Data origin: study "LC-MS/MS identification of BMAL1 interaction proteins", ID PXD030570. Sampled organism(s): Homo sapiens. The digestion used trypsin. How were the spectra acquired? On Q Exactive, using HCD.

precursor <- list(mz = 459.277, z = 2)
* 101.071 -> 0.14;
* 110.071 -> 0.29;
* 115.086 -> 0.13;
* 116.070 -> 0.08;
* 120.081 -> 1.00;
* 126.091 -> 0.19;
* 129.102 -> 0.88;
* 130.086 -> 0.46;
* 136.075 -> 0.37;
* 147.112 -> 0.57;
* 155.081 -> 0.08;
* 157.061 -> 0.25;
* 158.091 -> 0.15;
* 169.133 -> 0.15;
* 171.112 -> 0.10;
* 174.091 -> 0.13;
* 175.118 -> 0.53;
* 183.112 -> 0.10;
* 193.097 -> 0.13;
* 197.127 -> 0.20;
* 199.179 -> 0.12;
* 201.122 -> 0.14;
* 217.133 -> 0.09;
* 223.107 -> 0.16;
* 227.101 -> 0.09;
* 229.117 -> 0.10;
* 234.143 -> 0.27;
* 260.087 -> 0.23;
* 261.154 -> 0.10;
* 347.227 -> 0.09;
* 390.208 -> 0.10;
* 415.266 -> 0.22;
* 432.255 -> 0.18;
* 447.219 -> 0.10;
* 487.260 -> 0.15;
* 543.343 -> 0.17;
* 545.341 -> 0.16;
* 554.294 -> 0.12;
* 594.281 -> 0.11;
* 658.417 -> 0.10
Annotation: 147.112: y(1) +K | 234.143: y(2) +S | 347.227: y(3) +L | 543.343: y(5) +PV | 171.112: b(1) +[Acetyl]-K | 129.102: y(1)-H2O | 130.086: y(1)-NH3 | 554.294: b(5)-NH3 | 120.081: imm. F
Candidate sequences:
1) [Acetyl]-KGFPVLSK (80%)
2) K[Acetyl]GFPVLSK (5%)
Positional isomers that this scan does not fully resolve.
Protein match: Protein arginine N-methyltransferase 5 (PRMT5, O14744)
Residues: 241-248
Protein's organism: Homo sapiens